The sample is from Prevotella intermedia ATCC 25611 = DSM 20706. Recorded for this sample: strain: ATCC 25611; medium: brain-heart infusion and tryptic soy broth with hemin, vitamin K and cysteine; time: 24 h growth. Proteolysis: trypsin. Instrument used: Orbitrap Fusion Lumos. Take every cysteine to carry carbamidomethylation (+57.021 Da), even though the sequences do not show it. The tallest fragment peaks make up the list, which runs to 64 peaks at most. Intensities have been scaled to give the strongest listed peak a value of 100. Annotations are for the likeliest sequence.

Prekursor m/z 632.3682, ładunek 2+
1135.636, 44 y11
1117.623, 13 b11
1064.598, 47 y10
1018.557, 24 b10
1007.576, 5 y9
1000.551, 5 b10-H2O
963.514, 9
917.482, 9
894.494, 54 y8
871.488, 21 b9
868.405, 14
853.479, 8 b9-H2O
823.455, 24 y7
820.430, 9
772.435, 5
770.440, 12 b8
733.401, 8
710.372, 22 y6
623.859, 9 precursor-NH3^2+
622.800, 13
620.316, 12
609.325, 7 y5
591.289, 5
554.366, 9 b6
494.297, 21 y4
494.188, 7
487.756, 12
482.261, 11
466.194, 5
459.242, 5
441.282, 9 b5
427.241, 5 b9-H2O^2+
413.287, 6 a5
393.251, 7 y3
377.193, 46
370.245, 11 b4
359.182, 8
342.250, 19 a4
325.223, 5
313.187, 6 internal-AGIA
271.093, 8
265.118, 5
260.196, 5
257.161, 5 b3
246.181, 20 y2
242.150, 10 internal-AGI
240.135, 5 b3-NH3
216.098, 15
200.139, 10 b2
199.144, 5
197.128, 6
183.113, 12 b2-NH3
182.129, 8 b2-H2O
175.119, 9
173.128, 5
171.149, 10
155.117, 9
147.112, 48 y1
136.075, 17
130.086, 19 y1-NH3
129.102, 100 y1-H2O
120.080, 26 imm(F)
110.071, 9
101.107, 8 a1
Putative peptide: KAGIALTDTFVK
Estimated probability: 99%
Modified residues: none
Monoisotopic mass: 1262.7234 Da
Precursor mass error: -1.3 ppm
Bonds covered: 11 of 11
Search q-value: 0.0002
Measured neutral mass: 1262.722 Da
Cleavage: one end was not made by the enzyme